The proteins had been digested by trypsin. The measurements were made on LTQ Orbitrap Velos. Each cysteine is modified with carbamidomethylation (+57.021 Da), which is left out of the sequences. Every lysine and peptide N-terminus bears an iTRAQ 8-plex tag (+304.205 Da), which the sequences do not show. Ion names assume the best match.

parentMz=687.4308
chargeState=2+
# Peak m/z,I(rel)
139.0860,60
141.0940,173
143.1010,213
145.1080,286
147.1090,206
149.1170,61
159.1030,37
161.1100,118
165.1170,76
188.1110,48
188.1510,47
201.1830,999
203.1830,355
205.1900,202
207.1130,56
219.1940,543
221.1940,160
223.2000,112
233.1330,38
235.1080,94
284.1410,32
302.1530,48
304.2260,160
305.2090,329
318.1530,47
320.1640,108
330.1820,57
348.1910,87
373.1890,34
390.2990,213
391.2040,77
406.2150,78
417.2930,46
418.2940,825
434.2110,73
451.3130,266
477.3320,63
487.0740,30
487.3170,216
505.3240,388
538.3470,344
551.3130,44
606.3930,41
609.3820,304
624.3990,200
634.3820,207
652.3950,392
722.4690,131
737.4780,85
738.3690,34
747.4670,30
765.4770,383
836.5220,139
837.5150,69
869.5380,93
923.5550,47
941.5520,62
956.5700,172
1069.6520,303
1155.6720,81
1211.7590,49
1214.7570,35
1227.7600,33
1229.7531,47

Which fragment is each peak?
451.3130 y1, 538.3470 y2, 609.3820 y3, 722.4690 y4, 869.5380 y5, 956.5700 y6, 418.2940 b1, 505.3240 b2, 652.3950 b3, 765.4770 b4, 836.5220 b5, 923.5550 b6, 487.3170 b2-H2O, 634.3820 b3-H2O, 747.4670 b4-H2O, 390.2990 a1, 477.3320 a2, 624.3990 a3, 737.4780 a4, 207.1130 int. SF-CO, 235.1080 int. SF, 330.1820 int. SFL-H2O, 348.1910 int. SFL, 305.2090 whole tag

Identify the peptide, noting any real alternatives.
LSFLASK
How sure: 0.99

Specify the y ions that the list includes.
y1, y2, y3, y4, y5 and y6.

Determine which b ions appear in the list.
b1, b2, b3, b4, b5 and b6.

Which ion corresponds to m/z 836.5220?
That peak, m/z 836.5220, is b5: the first 5 residues (LSFLA), charge 1+.

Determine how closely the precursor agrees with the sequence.
m/z calculated: 687.4343. Resulting error: -5.0 ppm.